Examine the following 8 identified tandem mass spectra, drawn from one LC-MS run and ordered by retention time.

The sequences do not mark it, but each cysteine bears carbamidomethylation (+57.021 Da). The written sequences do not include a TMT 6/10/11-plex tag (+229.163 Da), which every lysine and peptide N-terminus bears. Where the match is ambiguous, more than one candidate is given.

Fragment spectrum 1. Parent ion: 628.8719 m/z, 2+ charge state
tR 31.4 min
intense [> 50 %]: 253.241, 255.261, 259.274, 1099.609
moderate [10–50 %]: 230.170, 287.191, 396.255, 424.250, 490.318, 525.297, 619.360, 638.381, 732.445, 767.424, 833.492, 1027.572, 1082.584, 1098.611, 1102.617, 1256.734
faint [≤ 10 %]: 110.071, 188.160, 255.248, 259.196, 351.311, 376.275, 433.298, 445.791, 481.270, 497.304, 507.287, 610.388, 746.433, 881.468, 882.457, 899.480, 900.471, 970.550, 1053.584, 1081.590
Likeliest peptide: GHTIENK
Estimated confidence: 0.99
Close rivals: -
Modifications: only the fixed ones
Theoretical neutral mass: 1255.7290 Da
Bonds covered: 6 of 6
Order not fixed by the main ion series: none
Ions assigned:
  230.17 tag ion
  619.36 y3
  833.49 y5
  424.25 b2
  525.30 b3
  287.19 b1
  732.45 y4
  396.26 a2
  638.38 b4
  490.32 y2
  767.42 b5
  1256.73 parent
  376.28 y1
  970.55 y6
  110.07 imm. H
  259.20 a1
  497.30 a3
  610.39 a4
  881.47 b6
  507.29 b3-H2O

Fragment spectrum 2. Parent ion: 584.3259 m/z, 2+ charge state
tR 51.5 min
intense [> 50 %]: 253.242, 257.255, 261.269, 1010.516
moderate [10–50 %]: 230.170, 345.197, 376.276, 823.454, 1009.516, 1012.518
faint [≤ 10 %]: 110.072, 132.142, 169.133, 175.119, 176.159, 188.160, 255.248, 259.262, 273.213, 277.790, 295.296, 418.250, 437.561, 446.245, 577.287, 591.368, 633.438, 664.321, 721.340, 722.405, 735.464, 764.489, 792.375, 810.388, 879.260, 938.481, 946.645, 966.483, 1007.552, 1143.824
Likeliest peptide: DTMSGAK
Estimated confidence: 0.99
Close rivals: -
Modifications: only the fixed ones
Theoretical neutral mass: 1166.6371 Da
Bonds covered: 6 of 6
Source protein: Nicastrin (MGAL_10B068740, A0A8B6DPC2)
Position in protein: 214-220
Taxon: Mytilus galloprovincialis
Order not fixed by the main ion series: none
Ions assigned:
  230.17 tag ion
  823.45 y6
  345.20 b1
  376.28 y1
  591.37 y4
  577.29 b3
  446.25 b2
  792.38 b6
  721.34 b5
  664.32 b4
  418.25 a2
  722.41 y5

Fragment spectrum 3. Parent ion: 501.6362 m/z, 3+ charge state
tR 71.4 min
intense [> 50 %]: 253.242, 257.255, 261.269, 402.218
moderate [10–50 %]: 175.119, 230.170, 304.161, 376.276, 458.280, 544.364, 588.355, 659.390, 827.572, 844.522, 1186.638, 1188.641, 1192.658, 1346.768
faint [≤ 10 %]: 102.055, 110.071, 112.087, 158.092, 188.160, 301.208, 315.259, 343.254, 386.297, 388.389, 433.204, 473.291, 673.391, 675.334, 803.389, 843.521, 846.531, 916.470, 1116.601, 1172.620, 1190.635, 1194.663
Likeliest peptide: KLQLEEER
Estimated confidence: 0.90
Close rivals: -
Modifications: only the fixed ones
Theoretical neutral mass: 1501.8870 Da
Bonds covered: 6 of 7
Source protein: Cilia- and flagella-associated protein 97 (MGAL_10B037556, A0A8B6G465)
Position in protein: 56-63
Taxon: Mytilus galloprovincialis
Order not fixed by the main ion series: L4-E5
Ions assigned:
  230.17 tag ion
  175.12 y1
  304.16 y2
  916.47 y7
  102.06 imm. E
  675.33 y5
  158.09 y1-NH3
  433.20 y3
  803.39 y6
  112.09 imm. R-NH3

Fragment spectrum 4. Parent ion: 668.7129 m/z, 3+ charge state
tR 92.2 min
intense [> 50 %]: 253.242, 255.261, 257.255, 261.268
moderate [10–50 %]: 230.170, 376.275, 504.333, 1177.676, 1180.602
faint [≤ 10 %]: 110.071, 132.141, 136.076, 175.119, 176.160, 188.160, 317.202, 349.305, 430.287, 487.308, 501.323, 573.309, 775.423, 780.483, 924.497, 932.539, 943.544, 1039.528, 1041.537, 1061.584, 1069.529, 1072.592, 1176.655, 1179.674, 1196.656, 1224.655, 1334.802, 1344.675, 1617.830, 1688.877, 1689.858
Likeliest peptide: TKEDEYIYQK
Estimated confidence: 0.90
Close rivals: -
Modifications: only the fixed ones
Theoretical neutral mass: 2003.1184 Da
Bonds covered: 5 of 9
Source protein: Chitin synthase (MGAL_10B070611, A0A8B6FB78)
Position in protein: 1104-1113
Taxon: Mytilus galloprovincialis
Order not fixed by the main ion series: T1-D4, I7-Y8
Ions assigned:
  230.17 tag ion
  376.28 y1
  504.33 y2
  1061.58 b5
  780.48 y4
  136.08 imm. Y
  1196.66 a6
  943.54 y5
  932.54 b4
  1224.66 b6
  1072.59 y6
  487.31 y2-NH3

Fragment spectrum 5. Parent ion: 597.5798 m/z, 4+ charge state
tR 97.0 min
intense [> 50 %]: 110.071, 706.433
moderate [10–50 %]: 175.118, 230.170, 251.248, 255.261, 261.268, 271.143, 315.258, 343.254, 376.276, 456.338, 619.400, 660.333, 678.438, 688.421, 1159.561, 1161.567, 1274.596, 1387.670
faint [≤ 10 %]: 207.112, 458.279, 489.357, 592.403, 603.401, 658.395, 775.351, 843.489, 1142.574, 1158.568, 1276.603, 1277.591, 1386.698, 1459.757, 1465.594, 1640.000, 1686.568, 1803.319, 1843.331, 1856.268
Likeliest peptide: ILYSHIDSPKDQEVER
Estimated confidence: 0.99
Close rivals: -
Modifications: only the fixed ones
Theoretical neutral mass: 2386.2898 Da
Bonds covered: 8 of 15
Source protein: Aconitate hydratase, mitochondrial (MGAL_10B008954, A0A8B6CGZ3)
Position in protein: 71-86
Taxon: Mytilus galloprovincialis
Order not fixed by the main ion series: I6-K10, Q12-E15
Ions assigned:
  110.07 imm. H
  706.43 b4
  619.40 b3
  230.17 tag ion
  456.34 b2
  343.25 b1
  175.12 y1
  688.42 b4-H2O
  660.33 y5
  678.44 a4
  315.26 a1
  843.49 b5
  775.35 y6

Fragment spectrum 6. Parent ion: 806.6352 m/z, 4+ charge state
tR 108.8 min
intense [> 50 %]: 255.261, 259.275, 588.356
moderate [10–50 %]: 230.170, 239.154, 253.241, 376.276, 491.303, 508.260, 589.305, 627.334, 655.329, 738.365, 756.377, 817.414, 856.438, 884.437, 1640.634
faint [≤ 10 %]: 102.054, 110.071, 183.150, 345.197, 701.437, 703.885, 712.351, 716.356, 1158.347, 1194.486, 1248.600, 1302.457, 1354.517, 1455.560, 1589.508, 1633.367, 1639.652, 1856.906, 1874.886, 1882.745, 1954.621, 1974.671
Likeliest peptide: DYFTQPSTCHEGRPIDCNDIPDK
Estimated confidence: 0.90
Close rivals: -
Modifications: only the fixed ones
Theoretical neutral mass: 3222.5116 Da
Bonds covered: 9 of 22
Order not fixed by the main ion series: P6-D19
Ions assigned:
  588.36 y3
  230.17 tag ion
  655.33 b3
  884.44 b5
  376.28 y1
  508.26 b2
  756.38 b4
  491.30 y2
  856.44 a5
  738.37 b4-H2O
  627.33 a3
  345.20 b1
  110.07 imm. H
  102.05 imm. E
  701.44 y4

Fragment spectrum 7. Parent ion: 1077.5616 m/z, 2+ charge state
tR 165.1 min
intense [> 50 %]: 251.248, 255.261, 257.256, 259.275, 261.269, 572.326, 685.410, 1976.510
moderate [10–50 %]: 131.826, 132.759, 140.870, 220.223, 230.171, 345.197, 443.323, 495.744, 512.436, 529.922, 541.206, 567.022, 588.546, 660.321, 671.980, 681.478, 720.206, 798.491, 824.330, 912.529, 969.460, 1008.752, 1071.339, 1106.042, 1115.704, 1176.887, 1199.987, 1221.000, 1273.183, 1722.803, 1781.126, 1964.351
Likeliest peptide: DVQILNSCFDDIEK
Estimated confidence: 0.90
Close rivals: -
Modifications: only the fixed ones
Theoretical neutral mass: 2153.1080 Da
Bonds covered: 5 of 13
Source protein: Epidermal growth factor receptor kinase substrate 8 (MGAL_10B049922, A0A8B6GM96)
Position in protein: 233-246
Taxon: Mytilus galloprovincialis
Order not fixed by the main ion series: V2-Q3, S7-K14
Ions assigned:
  572.33 b3
  685.41 b4
  912.53 b6
  230.17 tag ion
  798.49 b5
  345.20 b1

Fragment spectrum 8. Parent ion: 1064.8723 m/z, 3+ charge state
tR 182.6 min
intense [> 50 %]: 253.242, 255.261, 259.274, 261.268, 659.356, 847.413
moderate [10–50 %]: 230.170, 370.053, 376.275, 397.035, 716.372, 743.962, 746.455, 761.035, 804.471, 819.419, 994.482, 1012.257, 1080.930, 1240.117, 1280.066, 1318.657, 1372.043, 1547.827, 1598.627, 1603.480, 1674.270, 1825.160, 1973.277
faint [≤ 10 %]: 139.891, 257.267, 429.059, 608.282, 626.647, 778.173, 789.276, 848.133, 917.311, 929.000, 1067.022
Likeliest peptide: GSGIDGMFPEDEESFDKFGEAIK
Estimated confidence: 0.90
Close rivals: -
Modifications: only the fixed ones
Theoretical neutral mass: 3191.5941 Da
Bonds covered: 6 of 22
Source protein: Translation initiation factor 3 subunit J (MGAL_10B060697, A0A8B6BXP6)
Position in protein: 42-64
Taxon: Mytilus galloprovincialis
Order not fixed by the main ion series: G1-D5, P9-F18, G19-I22
Ions assigned:
  847.41 b7
  659.36 b5
  230.17 tag ion
  819.42 a7
  994.48 b8
  376.28 y1
  716.37 b6
  746.46 y5

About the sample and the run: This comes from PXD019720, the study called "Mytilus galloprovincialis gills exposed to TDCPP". Taxonomy: Mytilus galloprovincialis. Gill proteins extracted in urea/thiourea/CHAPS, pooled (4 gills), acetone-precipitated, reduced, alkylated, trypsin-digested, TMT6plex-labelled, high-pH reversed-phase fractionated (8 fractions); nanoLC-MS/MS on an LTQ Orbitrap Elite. The sample: run type: fraction series; material: gills; mixed conditions: control, solvent control (acetone) and TDCPP 10 µg/L at 7 and 28 days; extract: high pH reversed-phase peptide fraction; fraction: fraction 4. Digestion enzyme: trypsin. Mass spectrometer: LTQ Orbitrap Elite.